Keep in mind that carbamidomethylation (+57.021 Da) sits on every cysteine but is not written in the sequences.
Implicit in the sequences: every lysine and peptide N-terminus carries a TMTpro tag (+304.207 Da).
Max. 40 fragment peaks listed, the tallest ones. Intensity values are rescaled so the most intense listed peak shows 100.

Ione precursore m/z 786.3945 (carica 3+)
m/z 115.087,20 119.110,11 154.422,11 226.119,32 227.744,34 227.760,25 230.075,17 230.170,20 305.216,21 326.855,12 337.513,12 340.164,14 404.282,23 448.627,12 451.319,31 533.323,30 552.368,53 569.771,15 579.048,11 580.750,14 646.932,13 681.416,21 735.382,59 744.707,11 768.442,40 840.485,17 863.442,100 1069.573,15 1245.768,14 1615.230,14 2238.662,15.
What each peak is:
226.119	int QP
230.075	int ND
305.216	cleaved tag
340.164	int PQN
404.282	b1
451.319	y1
533.323	b2
552.368	y2
681.416	y3
735.382	b4
768.442	y4
863.442	b5
Ranked matches:
- VESDQPQNSNDASETK (99%)
PTMs: only the fixed ones; Formula: C84[13C]14H159N23[15N]4O39; Calculated mass: 2356.1640 Da; Precursor mass error: -1.0 ppm; Bond coverage: 8 of 15; Source protein: Zinc finger homeobox protein 4 (ZFHX4, Q86UP3); Position in protein: 3303-3318; Protein's organism: Homo sapiens; Measured neutral mass: 2356.162 Da; Stretches of unproven order: S3-D4, P6-A12

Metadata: The sample analysed here came from Homo sapiens. Sample details: material: cells. Digestion protease: trypsin. Fragmentation was done with HCD.